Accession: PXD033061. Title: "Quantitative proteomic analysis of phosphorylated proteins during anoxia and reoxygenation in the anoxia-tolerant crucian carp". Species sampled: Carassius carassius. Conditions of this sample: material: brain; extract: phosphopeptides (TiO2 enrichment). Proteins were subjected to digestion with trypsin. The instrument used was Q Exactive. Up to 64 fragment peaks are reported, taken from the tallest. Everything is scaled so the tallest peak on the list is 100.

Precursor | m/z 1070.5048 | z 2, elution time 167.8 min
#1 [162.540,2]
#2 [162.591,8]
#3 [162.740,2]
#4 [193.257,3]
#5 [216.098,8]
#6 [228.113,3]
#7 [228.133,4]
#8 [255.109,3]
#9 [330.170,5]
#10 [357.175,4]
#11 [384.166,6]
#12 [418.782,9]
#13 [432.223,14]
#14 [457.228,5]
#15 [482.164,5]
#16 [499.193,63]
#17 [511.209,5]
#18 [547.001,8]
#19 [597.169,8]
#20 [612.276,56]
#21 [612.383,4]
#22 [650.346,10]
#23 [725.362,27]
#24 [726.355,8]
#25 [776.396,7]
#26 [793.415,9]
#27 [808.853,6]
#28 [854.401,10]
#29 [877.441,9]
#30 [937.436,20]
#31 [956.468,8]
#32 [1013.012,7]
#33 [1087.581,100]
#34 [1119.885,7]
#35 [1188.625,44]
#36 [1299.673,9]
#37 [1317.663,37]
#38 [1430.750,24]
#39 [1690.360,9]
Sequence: S[Phospho]WQDLIETPLTSSGLHYL
Estimated confidence: secure
Alternatives: nothing close
PTMs: phosphorylation on S1
Matched intensity: 71%
Neutral mass: 2138.995 Da
Peptide ends: one end was not made by the enzyme
Order taken from the database: S1-D4, P9-L10, S12-L15, H16-L18
Identified fragments:
357.175: int(QDL)
384.166: b3-H3PO4
432.223: y3
499.193: b4-H3PO4
597.169: b4
612.276: b5-H3PO4
725.362: b6-H3PO4
776.396: y7
854.401: b7-H3PO4
877.441: y8
1087.581: y10
1188.625: y11
1317.663: y12
1430.750: y13